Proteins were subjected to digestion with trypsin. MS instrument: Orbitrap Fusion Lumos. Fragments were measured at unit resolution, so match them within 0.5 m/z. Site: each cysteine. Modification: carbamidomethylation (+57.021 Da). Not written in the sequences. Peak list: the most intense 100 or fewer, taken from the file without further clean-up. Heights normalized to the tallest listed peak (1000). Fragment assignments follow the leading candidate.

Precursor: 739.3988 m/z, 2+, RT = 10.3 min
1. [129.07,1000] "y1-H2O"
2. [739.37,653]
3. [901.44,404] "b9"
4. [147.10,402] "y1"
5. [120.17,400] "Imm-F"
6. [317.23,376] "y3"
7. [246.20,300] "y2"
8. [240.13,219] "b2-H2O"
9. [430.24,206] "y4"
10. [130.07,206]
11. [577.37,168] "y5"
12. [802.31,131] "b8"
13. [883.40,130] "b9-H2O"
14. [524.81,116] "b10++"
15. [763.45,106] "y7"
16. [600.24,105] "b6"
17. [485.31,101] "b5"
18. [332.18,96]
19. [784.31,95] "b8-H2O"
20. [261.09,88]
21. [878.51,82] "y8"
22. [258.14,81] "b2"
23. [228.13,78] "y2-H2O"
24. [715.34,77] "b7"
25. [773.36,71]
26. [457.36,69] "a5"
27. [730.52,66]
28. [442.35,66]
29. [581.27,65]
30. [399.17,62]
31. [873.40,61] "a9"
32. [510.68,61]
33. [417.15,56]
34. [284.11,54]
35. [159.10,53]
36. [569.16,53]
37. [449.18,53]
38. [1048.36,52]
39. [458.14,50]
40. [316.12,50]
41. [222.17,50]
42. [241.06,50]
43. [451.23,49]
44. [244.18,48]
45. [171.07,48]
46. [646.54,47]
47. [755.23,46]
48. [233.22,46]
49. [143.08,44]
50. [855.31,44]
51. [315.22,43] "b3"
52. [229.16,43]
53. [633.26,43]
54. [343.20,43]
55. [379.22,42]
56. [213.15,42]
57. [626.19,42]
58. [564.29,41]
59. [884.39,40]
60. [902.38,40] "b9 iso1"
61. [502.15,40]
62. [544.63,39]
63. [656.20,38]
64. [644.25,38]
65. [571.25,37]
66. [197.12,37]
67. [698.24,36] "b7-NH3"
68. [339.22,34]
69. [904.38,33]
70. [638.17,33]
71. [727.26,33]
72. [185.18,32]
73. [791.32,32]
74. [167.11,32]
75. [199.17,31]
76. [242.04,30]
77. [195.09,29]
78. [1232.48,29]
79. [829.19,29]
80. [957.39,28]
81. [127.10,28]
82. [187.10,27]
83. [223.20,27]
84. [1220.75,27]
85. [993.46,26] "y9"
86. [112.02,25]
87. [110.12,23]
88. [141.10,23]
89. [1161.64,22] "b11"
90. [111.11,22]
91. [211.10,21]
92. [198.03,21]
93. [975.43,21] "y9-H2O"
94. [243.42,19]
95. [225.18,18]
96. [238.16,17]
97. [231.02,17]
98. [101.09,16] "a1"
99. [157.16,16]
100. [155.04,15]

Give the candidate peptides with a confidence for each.
KEGGLDDSVFIAVK
Confidence: firm, 99%
Also possible: n/a

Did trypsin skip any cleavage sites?
It contains 1, located after K1.

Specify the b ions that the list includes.
b2, b3, b5, b6, b7, b8, b9, b10 and b11.

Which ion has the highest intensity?
The ion observed at m/z 129.07 is y1-H2O. It represents the last residue (K), charge 1+ after loss of water.